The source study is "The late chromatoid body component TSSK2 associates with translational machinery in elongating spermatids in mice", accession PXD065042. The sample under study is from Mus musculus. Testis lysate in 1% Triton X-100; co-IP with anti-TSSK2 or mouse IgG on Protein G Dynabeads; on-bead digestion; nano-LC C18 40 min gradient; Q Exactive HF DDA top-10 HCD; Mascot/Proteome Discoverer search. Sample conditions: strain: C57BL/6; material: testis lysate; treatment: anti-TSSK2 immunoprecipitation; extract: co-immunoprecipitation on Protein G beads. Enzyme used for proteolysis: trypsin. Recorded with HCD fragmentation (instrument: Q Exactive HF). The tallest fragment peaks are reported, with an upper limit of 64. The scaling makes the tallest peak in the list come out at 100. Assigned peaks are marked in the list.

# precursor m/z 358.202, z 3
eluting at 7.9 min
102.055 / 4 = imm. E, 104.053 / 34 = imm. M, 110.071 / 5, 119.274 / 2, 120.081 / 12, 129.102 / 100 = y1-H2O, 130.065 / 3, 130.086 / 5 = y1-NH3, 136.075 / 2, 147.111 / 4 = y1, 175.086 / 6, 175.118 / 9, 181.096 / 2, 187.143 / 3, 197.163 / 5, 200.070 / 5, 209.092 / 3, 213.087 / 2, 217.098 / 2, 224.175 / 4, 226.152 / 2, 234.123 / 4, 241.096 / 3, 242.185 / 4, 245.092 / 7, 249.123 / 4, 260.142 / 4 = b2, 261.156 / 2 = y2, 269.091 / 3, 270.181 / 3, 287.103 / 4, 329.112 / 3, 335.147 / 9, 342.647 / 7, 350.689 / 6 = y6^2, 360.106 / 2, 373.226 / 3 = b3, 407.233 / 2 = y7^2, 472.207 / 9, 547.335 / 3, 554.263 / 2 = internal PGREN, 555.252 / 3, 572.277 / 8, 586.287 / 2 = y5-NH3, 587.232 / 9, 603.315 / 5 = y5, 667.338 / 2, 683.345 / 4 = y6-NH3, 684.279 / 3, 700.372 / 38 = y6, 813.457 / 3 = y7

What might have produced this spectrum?
MKLPGRENK
Estimated confidence: near certain, 99%

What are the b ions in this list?
b2 and b3.